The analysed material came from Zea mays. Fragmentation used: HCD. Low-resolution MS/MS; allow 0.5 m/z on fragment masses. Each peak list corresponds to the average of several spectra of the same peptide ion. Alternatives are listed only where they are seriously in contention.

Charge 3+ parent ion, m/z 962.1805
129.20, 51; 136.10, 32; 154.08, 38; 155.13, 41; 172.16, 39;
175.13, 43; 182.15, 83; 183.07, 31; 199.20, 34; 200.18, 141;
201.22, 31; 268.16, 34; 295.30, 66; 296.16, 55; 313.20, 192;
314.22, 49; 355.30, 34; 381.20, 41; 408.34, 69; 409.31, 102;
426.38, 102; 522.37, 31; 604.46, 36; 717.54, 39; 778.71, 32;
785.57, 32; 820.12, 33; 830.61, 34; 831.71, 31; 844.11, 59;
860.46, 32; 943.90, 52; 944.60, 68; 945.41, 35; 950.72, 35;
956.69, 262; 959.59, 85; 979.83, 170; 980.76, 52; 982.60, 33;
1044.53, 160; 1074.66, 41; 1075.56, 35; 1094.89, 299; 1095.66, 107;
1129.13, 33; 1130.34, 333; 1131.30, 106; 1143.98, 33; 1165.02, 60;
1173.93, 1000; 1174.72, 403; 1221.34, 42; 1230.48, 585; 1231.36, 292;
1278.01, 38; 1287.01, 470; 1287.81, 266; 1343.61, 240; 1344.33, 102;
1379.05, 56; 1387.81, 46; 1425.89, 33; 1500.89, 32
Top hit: QAILLSATEAAEMILRVDEIITC(+57.02)APR [0.99]
Modifications: carbamidomethylation on C23
Backbone bonds with an ion: 16 of 25
Peak annotations:
129.20, 51 = ?; 136.10, 32 = ?; 154.08, 38 = ?; 155.13, 41 = ?; 172.16, 39 = ?;
175.13, 43 = y1; 182.15, 83 = b2-H2O; 183.07, 31 = ?; 199.20, 34 = ?; 200.18, 141 = b2;
201.22, 31 = ?; 268.16, 34 = ?; 295.30, 66 = b3-H2O; 296.16, 55 = ?; 313.20, 192 = b3;
314.22, 49 = ?; 355.30, 34 = ?; 381.20, 41 = ?; 408.34, 69 = b4-H2O; 409.31, 102 = b4-NH3;
426.38, 102 = b4; 522.37, 31 = b5-NH3; 604.46, 36 = y5; 717.54, 39 = y6; 778.71, 32 = ?;
785.57, 32 = ?; 820.12, 33 = ?; 830.61, 34 = y7; 831.71, 31 = ?; 844.11, 59 = y14++;
860.46, 32 = ?; 943.90, 52 = ?; 944.60, 68 = ?; 945.41, 35 = ?; 950.72, 35 = ?;
956.69, 262 = ?; 959.59, 85 = y8; 979.83, 170 = y17++; 980.76, 52 = ?; 982.60, 33 = ?;
1044.53, 160 = y18++; 1074.66, 41 = y9; 1075.56, 35 = y9 13C; 1094.89, 299 = y19++; 1095.66, 107 = ?;
1129.13, 33 = ?; 1130.34, 333 = y20++; 1131.30, 106 = ?; 1143.98, 33 = ?; 1165.02, 60 = ?;
1173.93, 1000 = y21++; 1174.72, 403 = ?; 1221.34, 42 = y22-H2O++; 1230.48, 585 = y22++; 1231.36, 292 = ?;
1278.01, 38 = ?; 1287.01, 470 = y23++; 1287.81, 266 = ?; 1343.61, 240 = y24++; 1344.33, 102 = ?;
1379.05, 56 = y25++; 1387.81, 46 = ?; 1425.89, 33 = ?; 1500.89, 32 = ?